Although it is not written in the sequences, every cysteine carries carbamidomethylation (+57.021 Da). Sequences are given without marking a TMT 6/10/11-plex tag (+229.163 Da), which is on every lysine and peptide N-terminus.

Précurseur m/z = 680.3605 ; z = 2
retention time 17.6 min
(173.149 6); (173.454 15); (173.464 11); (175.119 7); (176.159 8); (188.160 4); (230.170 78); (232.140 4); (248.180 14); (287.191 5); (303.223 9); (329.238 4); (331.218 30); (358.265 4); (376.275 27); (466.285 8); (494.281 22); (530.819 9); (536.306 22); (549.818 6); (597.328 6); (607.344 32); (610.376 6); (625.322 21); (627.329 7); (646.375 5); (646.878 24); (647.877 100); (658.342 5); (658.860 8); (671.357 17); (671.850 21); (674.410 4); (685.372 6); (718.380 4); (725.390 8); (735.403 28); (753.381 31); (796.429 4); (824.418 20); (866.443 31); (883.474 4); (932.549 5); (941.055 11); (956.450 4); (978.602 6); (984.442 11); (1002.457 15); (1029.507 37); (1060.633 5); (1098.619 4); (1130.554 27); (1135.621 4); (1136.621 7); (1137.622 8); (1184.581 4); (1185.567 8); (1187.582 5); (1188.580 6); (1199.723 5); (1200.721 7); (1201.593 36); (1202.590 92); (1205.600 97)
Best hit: TYMQACK
Est. probability: 0.99
PTMs: only the fixed ones
Precursor error: -2.0 ppm
Explained intensity: 43%
Cleavages seen: 6 of 6
Protein: Cilia- and flagella-associated protein 70 (CFAP70, Q5T0N1)
Species: Homo sapiens
Precursor neutral mass: 1358.706 Da
Order taken from the database: none
Fragment annotation: intact tag 230.17 | y6 1029.51 | y3 607.34 | y5 866.44 | b4 753.38 | b1 331.22 | y4 735.40 | y1 376.28 | y2 536.31 | b2 494.28 | p-NH3^2+ 671.85 | b3 625.32 | b5 824.42 | p-H2O^2+ 671.36 | b6 984.44 | a1 303.22 | a2 466.29 | a4 725.39 | a3 597.33 | y1-H2O 358.27 | y4-NH3 718.38 | a6 956.45

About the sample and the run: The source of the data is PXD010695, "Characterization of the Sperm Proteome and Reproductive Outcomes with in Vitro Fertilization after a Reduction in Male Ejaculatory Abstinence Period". The sample derives from Homo sapiens. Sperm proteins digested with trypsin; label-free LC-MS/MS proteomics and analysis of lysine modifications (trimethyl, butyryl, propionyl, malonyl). Recorded for this sample: material: sperm from semen; clinical group: normal. Proteolysis was carried out with trypsin. Mass spectrometer: Orbitrap Fusion. Fragmentation method: HCD.